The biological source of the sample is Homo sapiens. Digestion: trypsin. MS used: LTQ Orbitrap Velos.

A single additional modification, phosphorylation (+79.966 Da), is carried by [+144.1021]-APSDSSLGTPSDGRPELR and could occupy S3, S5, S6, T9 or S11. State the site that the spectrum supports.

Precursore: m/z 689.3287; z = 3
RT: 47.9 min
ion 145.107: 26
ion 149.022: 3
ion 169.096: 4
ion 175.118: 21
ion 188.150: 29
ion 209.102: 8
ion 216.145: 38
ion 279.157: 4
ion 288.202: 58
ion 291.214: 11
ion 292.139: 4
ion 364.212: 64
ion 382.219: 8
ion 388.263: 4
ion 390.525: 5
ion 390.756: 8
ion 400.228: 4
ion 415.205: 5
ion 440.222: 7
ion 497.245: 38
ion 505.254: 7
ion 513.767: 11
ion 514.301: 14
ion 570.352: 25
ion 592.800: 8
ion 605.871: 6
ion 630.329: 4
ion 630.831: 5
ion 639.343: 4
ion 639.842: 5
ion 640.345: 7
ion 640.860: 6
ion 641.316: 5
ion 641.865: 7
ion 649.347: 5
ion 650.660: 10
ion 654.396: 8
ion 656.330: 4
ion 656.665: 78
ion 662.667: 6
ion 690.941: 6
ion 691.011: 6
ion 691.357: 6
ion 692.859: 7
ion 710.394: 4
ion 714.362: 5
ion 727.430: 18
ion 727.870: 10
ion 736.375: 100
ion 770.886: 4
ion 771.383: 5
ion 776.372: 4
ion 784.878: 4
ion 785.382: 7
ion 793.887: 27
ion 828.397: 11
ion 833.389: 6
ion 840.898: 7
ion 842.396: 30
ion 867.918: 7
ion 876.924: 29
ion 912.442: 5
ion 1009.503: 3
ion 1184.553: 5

Modification at S3 explains y14(2+) at 736.375 and y15(2+) at 793.887; modification at S5 does not. The assignment to S3 agrees with y13(2+) at 692.859, y14(2+) at 736.375 and y15(2+) at 793.887, while the assignment to S6 does not. y11(2+) at 592.800, y14(2+) at 736.375 and y15(2+) at 793.887: consistent with S3, not with T9. S3 bears the modification, and the peptide is [+144.1021]-APS[+79.9663]DSSLGTPSDGRPELR.

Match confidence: 0.90
Could also be: [+144.1021]-APSDS[+79.9663]SLGTPSDGRPELR (0.05)
Annotation (best match):
- y1, 175.118
- y2, 288.202
- y4, 514.301
- y6(2+), 364.212
- y9(2+), 513.767
- y11(2+), 592.800
- y12(2+), 649.347
- y13(2+), 692.859
- y14(2+), 736.375
- y15(2+), 793.887
- b1, 216.145
- y6-NH3, 710.394
- y8-NH3, 912.442
- y9-NH3, 1009.503
- y9-NH3(2+), 505.254
- y15-H2O(2+), 784.878
- y15-NH3(2+), 785.382
- y16-H3PO4(2+), 828.397
- y17-H3PO4(2+), 876.924
- b3-H3PO4, 382.219
- b4-H3PO4, 497.245
- b15-H3PO4(2+), 776.372
- b16-H3PO4(2+), 840.898
- a1, 188.150
- p-H3PO4(3+), 656.665
- internal GRPE, 440.222
- whole tag, 145.107